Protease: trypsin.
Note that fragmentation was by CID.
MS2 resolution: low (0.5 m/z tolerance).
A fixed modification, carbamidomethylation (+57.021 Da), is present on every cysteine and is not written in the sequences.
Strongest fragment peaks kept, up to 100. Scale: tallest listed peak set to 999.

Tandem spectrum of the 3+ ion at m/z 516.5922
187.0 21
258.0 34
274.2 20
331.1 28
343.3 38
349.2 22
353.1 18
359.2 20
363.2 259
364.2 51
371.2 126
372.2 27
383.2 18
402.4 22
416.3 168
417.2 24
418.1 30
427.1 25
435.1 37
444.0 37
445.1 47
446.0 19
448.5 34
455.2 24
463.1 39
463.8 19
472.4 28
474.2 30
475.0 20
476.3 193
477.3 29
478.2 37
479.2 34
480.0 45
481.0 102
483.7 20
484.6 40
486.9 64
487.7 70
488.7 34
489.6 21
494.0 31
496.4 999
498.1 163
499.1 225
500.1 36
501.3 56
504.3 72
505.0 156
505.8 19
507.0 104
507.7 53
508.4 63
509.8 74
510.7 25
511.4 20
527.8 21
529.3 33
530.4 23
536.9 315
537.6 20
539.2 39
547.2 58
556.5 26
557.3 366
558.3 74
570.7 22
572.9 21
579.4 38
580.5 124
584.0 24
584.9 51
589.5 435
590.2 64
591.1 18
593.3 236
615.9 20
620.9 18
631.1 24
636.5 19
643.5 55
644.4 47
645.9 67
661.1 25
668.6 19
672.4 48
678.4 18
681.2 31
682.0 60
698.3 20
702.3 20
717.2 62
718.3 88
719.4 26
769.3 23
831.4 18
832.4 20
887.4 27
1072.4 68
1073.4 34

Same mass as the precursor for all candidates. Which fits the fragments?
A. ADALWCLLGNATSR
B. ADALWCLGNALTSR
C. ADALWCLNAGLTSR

B, sequence ADALWCLGNALTSR.

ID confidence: 99%
Ion assignments: 187.0 b2, 258.0 b3, 363.2 y3, 364.2 y3 iso1, 371.2 b4, 372.2 b4 iso1, 416.3 y8 2+, 476.3 y4, 477.3 y4 iso1, 496.4 y9 2+, 536.9 b10 2+, 547.2 y5, 557.3 b5, 558.3 b5 iso1, 580.5 y10-H2O 2+, 589.5 y10 2+, 593.3 b11 2+, 645.9 y11 2+, 717.2 b6, 718.3 y7, 719.4 y7 iso1, 887.4 b8, 1072.4 b10, 1073.4 b10 iso1